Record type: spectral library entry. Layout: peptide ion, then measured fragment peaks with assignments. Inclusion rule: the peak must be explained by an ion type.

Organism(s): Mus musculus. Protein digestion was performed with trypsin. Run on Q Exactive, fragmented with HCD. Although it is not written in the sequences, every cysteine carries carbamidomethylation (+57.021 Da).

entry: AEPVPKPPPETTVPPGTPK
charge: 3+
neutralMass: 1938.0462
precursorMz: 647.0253
mz: [147.114, 155.082, 169.134, 173.093, 195.113, 197.129, 201.087, 226.156, 244.166, 298.140, 298.675, 353.183, 397.210, 513.785, 553.294, 562.302, 578.329, 596.341, 610.833, 611.333, 623.303, 641.342, 650.347, 659.358, 695.414, 771.931, 869.994, 870.497, 897.515, 1317.725]
intensity: [85, 145, 737, 403, 57, 431, 377, 457, 177, 102, 173, 105, 55, 107, 56, 58, 125, 848, 94, 95, 56, 75, 186, 999, 53, 405, 141, 166, 75, 202]
ion: ["y1", "int PG", "int PV-CO", "a2", "int PP", "int PV", "b2", "y2-H2O", "y2", "b3", "y6++", "int PPGT", "b4", "y10++", "y11-H2O++", "y11++", "y6-H2O", "y6", "y12++", "y12++ M+1", "int PPPETT", "parent-NH3+++", "y13-H2O++", "y13++", "y7", "y15++", "y17++", "y17++ M+1", "y9", "y13"]
ID confidence: 0.99